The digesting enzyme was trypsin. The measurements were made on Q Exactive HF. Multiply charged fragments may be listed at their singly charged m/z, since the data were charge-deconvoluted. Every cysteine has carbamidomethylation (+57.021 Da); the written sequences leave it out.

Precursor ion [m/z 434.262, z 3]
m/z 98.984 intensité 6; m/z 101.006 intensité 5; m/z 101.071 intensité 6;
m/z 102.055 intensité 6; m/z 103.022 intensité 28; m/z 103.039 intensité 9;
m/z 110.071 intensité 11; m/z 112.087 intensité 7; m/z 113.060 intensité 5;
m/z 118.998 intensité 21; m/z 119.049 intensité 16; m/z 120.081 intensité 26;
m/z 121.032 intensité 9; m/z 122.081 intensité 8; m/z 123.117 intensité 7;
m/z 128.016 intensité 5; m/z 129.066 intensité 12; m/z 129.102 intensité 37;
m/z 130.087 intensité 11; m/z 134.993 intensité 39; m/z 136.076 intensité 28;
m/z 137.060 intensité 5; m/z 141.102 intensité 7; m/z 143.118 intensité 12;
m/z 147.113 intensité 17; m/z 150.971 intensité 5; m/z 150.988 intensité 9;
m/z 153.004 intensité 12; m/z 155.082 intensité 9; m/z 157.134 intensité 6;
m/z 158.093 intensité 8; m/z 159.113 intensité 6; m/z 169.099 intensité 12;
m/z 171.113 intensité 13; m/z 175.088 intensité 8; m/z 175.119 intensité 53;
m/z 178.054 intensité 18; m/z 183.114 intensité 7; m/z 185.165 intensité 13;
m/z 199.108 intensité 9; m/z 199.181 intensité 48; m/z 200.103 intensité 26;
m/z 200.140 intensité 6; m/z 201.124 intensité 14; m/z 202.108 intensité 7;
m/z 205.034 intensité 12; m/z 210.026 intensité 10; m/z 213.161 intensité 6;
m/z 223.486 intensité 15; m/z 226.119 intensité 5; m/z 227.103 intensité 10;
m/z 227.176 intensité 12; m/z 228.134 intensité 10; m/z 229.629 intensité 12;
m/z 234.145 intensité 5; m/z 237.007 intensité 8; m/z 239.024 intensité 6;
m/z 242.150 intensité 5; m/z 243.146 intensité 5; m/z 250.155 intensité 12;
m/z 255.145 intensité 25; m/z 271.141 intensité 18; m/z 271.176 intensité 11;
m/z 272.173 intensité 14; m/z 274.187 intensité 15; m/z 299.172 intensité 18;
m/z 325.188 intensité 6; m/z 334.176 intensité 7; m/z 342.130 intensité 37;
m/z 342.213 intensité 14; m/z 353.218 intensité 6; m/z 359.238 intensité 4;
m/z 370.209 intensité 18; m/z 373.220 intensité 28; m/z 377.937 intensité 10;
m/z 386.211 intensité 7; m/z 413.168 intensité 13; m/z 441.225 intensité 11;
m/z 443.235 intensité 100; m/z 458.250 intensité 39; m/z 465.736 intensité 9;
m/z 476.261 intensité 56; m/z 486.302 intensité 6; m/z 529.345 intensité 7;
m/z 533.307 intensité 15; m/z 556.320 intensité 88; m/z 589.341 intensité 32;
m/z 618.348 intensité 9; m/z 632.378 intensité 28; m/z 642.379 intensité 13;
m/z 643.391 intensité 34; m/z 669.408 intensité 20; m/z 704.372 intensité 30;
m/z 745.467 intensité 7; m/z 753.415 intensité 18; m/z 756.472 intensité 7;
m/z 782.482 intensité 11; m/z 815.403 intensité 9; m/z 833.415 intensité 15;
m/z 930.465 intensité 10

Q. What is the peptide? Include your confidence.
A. AKYGLVILGNPR - 99%

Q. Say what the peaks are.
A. 175.119 (y1) | 272.173 (y2) | 386.211 (y3) | 443.235 (y4) | 556.320 (y5) | 669.408 (y6) | 200.140 (b2) | 533.307 (b5) | 632.378 (b6) | 745.467 (b7) | 158.093 (y1-NH3) | 255.145 (y2-NH3) | 183.114 (b2-NH3) | 334.176 (int(YGL)) | 112.087 (imm(R-NH3)) | 136.076 (imm(Y))

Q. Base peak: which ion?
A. m/z 443.235 is identified as y4, representing the last 4 residues (GNPR), charge 1+.